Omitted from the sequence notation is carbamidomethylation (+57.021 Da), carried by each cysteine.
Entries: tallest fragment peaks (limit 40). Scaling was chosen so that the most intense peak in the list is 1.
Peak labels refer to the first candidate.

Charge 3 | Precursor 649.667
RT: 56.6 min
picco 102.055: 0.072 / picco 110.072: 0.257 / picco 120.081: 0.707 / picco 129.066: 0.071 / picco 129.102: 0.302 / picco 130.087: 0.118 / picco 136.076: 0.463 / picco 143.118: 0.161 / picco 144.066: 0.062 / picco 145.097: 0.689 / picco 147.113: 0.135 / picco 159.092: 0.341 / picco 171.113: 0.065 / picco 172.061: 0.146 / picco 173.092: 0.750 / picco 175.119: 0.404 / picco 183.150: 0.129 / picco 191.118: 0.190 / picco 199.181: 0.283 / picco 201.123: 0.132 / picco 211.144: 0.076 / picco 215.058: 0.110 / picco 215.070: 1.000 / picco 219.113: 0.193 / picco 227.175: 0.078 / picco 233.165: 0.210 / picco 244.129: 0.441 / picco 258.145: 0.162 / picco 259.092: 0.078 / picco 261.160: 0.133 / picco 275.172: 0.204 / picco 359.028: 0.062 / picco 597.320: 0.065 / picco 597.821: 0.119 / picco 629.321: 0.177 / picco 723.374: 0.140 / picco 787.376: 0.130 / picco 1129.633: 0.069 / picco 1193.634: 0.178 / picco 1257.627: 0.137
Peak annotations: y1 147.113, y2 275.172, y6 787.376, y10 1257.627, y10++ 629.321, b2 173.092, b3 244.129, y1-H2O 129.102, y1-NH3 130.087, y2-NH3 258.145, y6-CH4SO 723.374, y10-CH4SO 1193.634, y10-CH4SO++ 597.320, a2 145.097, internal AF-CO 191.118, internal LI-CO 199.181, internal AF 219.113, internal LI 227.175, internal FI-CO 233.165, internal FI 261.160, imm(H) 110.072, imm(F) 120.081, imm(W) 159.092
Hits:
- TAAFIWPM[Oxidation]LIHIM[Oxidation]DQK (90%)
Modified residues: oxidation on M8 and oxidation on M13 | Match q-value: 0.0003 | From protein: ATP-dependent RNA helicase DDX42 (DDX42, Q86XP3) | Measured neutral mass: 1945.979 Da | Residues whose order the peaks leave open: T1-A2, F4-W6, P7-I10, H11-D14

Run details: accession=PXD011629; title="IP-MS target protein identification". Conditions of this sample: material: SDS-PAGE gel band of immunoprecipitate; treatment: immunoprecipitation with monoclonal antibody; extract: antibody pull-down, in-gel digest. The proteins were cleaved with trypsin. Precursors were fragmented using HCD.